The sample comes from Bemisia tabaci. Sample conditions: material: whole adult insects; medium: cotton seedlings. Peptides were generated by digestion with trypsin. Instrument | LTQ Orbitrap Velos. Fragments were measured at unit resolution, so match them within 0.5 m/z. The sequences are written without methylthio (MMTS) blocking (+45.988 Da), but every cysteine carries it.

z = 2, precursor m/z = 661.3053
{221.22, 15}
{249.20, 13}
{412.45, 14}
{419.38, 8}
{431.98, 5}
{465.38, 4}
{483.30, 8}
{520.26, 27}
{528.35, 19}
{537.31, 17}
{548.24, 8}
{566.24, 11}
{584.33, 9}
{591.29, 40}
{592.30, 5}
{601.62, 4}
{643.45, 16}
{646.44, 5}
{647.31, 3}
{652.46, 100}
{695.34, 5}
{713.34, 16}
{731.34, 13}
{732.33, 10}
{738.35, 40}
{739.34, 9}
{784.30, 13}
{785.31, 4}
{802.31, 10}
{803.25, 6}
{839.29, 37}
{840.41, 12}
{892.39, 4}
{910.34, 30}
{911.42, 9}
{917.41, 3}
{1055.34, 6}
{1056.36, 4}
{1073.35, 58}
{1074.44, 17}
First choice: TFYATFATEDR
How sure: 99%
Modified residues: none | Theoretical neutral mass: 1320.5986 Da | Bonds covered: 7 of 10 | From protein: Probable enoyl-CoA hydratase, mitochondrial (BEMITA_LOCUS11625, A0A9P0AK08) | Residues: 267-277 | Taxon: Bemisia tabaci
Labelled peaks: 221.22 a2, 249.20 b2, 419.38 y3, 465.38 b4-18, 483.30 b4, 520.26 y4, 528.35 y9-18^2, 537.31 y9^2, 566.24 b5-18, 584.33 b5, 591.29 y5, 592.30 y5 13C, 652.46 precursor-18^2, 713.34 b6-18, 731.34 b6, 738.35 y6, 739.34 y6 13C, 784.30 b7-18, 785.31 b7-18 13C, 802.31 b7, 803.25 b7 13C, 839.29 y7, 840.41 y7 13C, 892.39 y8-18, 910.34 y8, 911.42 y8 13C, 1055.34 y9-18, 1056.36 y9-18 13C, 1073.35 y9, 1074.44 y9 13C